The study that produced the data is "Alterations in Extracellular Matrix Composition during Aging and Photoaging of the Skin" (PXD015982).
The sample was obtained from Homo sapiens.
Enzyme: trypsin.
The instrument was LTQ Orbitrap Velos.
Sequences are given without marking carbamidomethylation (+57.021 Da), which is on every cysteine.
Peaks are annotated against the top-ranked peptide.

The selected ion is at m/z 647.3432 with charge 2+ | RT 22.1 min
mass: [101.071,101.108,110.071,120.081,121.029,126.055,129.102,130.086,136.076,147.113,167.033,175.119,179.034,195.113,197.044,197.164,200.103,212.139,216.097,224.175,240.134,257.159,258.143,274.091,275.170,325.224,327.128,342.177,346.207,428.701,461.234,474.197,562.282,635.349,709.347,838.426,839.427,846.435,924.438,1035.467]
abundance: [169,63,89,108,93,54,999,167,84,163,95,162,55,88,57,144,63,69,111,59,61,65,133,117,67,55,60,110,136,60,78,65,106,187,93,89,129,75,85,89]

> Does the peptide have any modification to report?
None to report.

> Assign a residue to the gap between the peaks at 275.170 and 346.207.
For a gap of 71.037, the match is alanine (A), with residue mass 71.037.

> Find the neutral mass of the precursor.
1292.672 Da [(m/z − 1.00728) × 2].

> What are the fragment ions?
y(1) +K at 147.113 | y(2) +Q at 275.170 | y(3) +A at 346.207 | y(4) +D at 461.234 | y(5) +T at 562.282 | y(6) +F at 709.347 | y(8) +SQ at 924.438 | y(1)-H2O at 129.102 | y(1)-NH3 at 130.086 | y(2)-H2O at 257.159 | y(2)-NH3 at 258.143 | y(9)-NH3 at 1035.467 | b(2)-H2O at 224.175 | a(1) at 101.108 | Imm-Q at 101.071 | Imm-F at 120.081

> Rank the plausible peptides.
  KIQSQFTDAQK (99%)

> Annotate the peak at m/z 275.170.
The identity of the m/z 275.170 peak is y(2): the last 2 residues (QK), charge 1+.

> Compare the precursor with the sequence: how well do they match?
A theoretical m/z of 647.3435 puts the error at -0.5 ppm.

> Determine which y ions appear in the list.
y1, y2, y3, y4, y5, y6 and y8.

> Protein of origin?
Desmoplakin (DSP, P15924), residues 607 to 617.